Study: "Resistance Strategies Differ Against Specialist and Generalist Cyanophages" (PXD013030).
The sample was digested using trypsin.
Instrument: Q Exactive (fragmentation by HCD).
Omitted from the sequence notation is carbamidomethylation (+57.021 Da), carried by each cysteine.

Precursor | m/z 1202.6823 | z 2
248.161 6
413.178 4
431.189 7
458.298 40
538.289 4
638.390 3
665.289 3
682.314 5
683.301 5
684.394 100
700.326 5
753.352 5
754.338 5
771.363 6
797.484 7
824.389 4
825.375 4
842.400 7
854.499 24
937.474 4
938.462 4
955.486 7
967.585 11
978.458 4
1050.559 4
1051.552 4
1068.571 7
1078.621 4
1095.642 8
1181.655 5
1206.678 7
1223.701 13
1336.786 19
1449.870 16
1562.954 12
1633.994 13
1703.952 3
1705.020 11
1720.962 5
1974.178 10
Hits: {"ASANSPTAAALLLQQLGIPEPLTK": "99%"}
Modified residues: none
Formula: C107H182N28O34
Precursor mass error: +5.3 ppm
Intensity explained: 97%
Backbone bonds with an ion: 14 of 23
Measured neutral mass: 2403.350 Da
Order taken from the database: A1-S5, P6-A8, P19-E20, P21-L22, T23-K24
Ion assignments: 248.161 -> y2; 413.178 -> b5-H2O; 431.189 -> b5; 458.298 -> y4; 538.289 -> int. PEPLT; 682.314 -> b8-H2O; 683.301 -> b8-NH3; 684.394 -> y6; 700.326 -> b8; 753.352 -> b9-H2O; 754.338 -> b9-NH3; 771.363 -> b9; 797.484 -> y7; 824.389 -> b10-H2O; 825.375 -> b10-NH3; 842.400 -> b10; 854.499 -> y8; 937.474 -> b11-H2O; 938.462 -> b11-NH3; 955.486 -> b11; 967.585 -> y9; 1050.559 -> b12-H2O; 1051.552 -> b12-NH3; 1068.571 -> b12; 1078.621 -> y10-NH3; 1095.642 -> y10; 1181.655 -> b13; 1206.678 -> y11-NH3; 1223.701 -> y11; 1336.786 -> y12; 1449.870 -> y13; 1562.954 -> y14; 1633.994 -> y15; 1705.020 -> y16; 1720.962 -> b18; 1974.178 -> y19